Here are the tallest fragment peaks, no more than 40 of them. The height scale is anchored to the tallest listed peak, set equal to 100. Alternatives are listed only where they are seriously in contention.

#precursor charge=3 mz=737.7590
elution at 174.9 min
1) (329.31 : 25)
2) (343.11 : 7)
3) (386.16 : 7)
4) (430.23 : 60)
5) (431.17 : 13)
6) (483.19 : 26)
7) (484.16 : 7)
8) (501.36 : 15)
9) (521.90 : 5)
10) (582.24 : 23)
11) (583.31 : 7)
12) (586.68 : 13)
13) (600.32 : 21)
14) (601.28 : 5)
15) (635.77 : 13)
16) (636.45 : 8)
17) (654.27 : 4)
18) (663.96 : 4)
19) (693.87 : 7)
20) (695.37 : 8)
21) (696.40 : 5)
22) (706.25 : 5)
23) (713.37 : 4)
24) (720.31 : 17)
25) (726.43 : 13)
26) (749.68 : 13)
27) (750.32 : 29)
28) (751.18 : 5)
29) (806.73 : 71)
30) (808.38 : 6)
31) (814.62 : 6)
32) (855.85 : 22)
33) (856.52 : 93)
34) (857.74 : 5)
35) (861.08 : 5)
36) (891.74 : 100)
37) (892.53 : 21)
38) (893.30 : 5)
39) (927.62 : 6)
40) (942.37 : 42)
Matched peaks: [(329.31, "y3"), (430.23, "y4"), (501.36, "y5"), (600.32, "y6"), (713.37, "y7"), (343.11, "b1"), (814.62, "b6"), (927.62, "b7"), (586.68, "b9 2+"), (635.77, "b10 2+"), (750.32, "b12 2+"), (806.73, "b13 2+"), (855.85, "b14 2+"), (891.74, "b15 2+"), (942.37, "b16 2+"), (483.19, "y5-H2O"), (582.24, "y6-H2O"), (695.37, "y7-H2O"), (431.17, "y4 13C"), (601.28, "y6 13C")]
Possible sequences: {"(+229.16)-ILGGPFLDEVDILVATPGR": "90%"}
Modifications: a TMT 6/10/11-plex tag on the N-terminus | Chemical formula: C99[13C]4H168N23[15N]O29 | Theoretical neutral mass: 2210.2514 Da | Precursor mass error: +1.7 ppm | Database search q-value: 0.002 | Observed mass: 2210.255 Da

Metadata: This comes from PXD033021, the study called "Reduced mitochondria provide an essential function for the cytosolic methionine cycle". Species sampled: Paratrimastix pyriformis. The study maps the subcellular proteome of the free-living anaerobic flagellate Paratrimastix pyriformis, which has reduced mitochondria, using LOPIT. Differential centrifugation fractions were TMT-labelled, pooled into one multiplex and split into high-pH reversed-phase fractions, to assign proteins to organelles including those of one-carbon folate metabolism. The sample: material: cells; tmt channels: differential centrifugation subcellular fractions (LOPIT). Protease used: trypsin. Data were collected with CID fragmentation on Orbitrap Fusion. Fragment m/z values are accurate only to about 0.5.